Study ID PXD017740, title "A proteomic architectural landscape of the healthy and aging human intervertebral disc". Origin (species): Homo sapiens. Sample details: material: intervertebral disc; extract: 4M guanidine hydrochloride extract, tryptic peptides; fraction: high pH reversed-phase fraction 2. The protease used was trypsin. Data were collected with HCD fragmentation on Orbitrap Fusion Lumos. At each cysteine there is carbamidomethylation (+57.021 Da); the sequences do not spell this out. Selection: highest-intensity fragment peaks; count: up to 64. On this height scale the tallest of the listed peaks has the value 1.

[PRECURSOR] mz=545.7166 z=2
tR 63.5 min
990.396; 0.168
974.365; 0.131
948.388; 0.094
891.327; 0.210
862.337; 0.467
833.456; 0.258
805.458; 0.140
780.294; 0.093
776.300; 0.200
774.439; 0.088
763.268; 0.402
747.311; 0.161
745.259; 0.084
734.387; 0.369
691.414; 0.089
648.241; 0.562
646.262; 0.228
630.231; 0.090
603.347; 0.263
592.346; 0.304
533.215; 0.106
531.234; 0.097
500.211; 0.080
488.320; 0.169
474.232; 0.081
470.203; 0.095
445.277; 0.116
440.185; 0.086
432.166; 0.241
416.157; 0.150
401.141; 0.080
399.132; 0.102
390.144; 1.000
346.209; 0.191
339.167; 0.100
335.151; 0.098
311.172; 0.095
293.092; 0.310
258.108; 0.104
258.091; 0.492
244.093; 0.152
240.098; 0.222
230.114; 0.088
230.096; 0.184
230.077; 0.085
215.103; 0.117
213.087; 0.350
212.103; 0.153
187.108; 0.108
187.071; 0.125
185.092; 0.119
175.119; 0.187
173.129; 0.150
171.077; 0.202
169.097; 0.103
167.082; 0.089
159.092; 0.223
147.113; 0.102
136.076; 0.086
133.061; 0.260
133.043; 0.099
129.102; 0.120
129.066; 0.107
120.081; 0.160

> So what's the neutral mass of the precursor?
1089.419 Da. Working: subtract the proton mass 1.00728 from the m/z, then multiply by 2.

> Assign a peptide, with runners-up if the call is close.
{"GEWNDVPCN": "95%"}

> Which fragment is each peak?
imm. C(cam)	133.043
y(1)	133.061
imm. W	159.092
b(2)	187.071
y(2)	293.092
y(3)	390.144

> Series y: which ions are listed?
y1, y2 and y3.